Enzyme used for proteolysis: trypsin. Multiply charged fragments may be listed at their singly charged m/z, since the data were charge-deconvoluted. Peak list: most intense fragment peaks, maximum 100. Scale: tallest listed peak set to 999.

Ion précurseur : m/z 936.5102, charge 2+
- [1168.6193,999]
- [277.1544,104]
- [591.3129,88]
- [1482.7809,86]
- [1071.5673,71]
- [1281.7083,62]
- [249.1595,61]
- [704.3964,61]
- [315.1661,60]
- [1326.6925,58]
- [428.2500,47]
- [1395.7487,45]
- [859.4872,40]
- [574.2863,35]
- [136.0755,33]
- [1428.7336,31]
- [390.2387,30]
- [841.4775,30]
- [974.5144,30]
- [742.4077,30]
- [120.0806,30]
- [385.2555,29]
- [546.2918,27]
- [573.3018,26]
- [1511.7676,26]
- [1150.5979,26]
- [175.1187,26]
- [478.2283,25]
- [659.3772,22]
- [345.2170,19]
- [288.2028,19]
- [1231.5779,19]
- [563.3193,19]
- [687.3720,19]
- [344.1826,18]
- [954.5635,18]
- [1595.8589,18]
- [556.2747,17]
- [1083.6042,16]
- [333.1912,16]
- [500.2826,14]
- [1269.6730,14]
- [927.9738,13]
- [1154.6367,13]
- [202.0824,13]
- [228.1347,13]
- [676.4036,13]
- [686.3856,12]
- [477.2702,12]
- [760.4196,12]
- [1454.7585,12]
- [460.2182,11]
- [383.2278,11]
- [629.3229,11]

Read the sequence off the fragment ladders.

The uncharged mass of the precursor at m/z 936.5102 (2+) is 1871.006 Da.

For the y series, read from the C-terminus and start from water plus a proton (19.018):
y1 175.1187: +156.1009 = R
y2 288.2028: +113.0841 = L/I
y4 546.2918: +258.0890 = perhaps E + E
y5 659.3772: +113.0854 = L/I
y6 760.4196: +101.0424 = T
y7 859.4872: +99.0676 = V
y8 974.5144: +115.0272 = D
y9 1071.5673: +97.0529 = P
y10 1168.6193: +97.0520 = P
y11 1281.7083: +113.0890 = L/I
y12 1395.7487: +114.0404 = N
y13 1482.7809: +87.0322 = S
y14 1595.8589: +113.0780 = L/I
From the last y ion up to MH+: 276.15 = maybe L/I + Y; order not shown

b fragments, read from the N-terminus, starting with one proton (1.007):
b2 277.1544: +276.1471 = maybe L/I + Y; order not shown
b3 390.2387: +113.0843 = L/I
b4 477.2702: +87.0315 = S
b5 591.3129: +114.0427 = N
b6 704.3964: +113.0835 = L/I

Putting the steps together: [276.1471]LSNLPPDVTL[258.0890]LR. This is not a full sequence. L stands for leucine or isoleucine, which have the same mass.

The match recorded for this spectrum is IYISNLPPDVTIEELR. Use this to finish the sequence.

276.1471: IY, 276.147 by calculation
258.0890: EE, 258.085 by calculation
Peptide mass: 1871.004 Da (calculated).

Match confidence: almost certain, 99%
Peak identities: 136.0755: immonium Y | 175.1187: y(1) | 202.0824: int(SN) | 228.1347: int(NL) | 249.1595: a(2) | 277.1544: b(2) | 288.2028: y(2) | 315.1661: int(ISN) | 344.1826: int(TIE) | 390.2387: b(3) | 428.2500: int(ISNL) | 477.2702: b(4) | 478.2283: int(YISN) | 546.2918: y(4) | 563.3193: a(5) | 573.3018: b(5)-H2O | 574.2863: b(5)-NH3 | 591.3129: b(5) | 659.3772: y(5) | 676.4036: a(6) | 686.3856: b(6)-H2O | 687.3720: b(6)-NH3 | 704.3964: b(6) | 742.4077: y(6)-H2O | 760.4196: y(6) | 841.4775: y(7)-H2O | 859.4872: y(7) | 974.5144: y(8) | 1071.5673: y(9) | 1168.6193: y(10) | 1281.7083: y(11) | 1395.7487: y(12) | 1482.7809: y(13) | 1595.8589: y(14)